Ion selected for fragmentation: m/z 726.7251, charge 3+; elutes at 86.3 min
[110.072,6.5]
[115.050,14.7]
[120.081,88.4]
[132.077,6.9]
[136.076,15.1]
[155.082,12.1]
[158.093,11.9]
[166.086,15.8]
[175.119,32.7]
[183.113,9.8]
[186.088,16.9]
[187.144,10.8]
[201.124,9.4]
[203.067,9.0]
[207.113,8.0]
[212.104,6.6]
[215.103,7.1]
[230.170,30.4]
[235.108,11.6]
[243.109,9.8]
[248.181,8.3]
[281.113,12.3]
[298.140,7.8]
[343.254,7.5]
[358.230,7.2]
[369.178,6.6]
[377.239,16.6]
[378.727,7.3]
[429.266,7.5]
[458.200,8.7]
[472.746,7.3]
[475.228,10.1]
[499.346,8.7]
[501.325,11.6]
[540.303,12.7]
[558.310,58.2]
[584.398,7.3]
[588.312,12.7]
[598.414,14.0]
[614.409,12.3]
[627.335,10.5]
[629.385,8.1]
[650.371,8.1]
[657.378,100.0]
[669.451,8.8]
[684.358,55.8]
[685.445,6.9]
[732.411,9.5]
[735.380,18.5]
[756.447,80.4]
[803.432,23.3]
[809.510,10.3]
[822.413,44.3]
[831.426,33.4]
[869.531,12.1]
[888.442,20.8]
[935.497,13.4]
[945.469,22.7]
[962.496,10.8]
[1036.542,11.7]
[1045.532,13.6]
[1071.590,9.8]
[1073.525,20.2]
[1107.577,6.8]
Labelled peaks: imm F 120.081, y1-NH3 158.093, y1 175.119, int. LS-H2O 183.113, int. LS 201.124, int. SD 203.067, int. SF-CO 207.113, intact tag 230.170, int. SF 235.108, b1 358.230, b2 429.266, y4-NH3 458.200, y4 475.228, b3-H2O 540.303, b3 558.310, y5 588.312, a4 629.385, b4 657.378, y6 735.380, b5 756.447, y7 822.413, b6 869.531, y8 935.497, y9 1036.542, b8 1071.590, y10 1107.577
Possible sequences:
1. (tmt)-QAEVVLSDATLSFINGER | 0.99
Modifications: a TMT 6/10/11-plex tag on the N-terminus | Formula: C92[13C]4H157N24[15N]O32 | Mass error: +0.2 ppm | Bond coverage: 14 of 17 | Measured neutral mass: 2177.153 Da

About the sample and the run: Taxon: Drosophila melanogaster. Experimental condition: extract: iPOND streptavidin pull-down of EdU-labelled nascent chromatin; multiplexed conditions: EdU pulse and thymidine chase replicates. Enzyme: trypsin. The spectra were recorded with HCD fragmentation.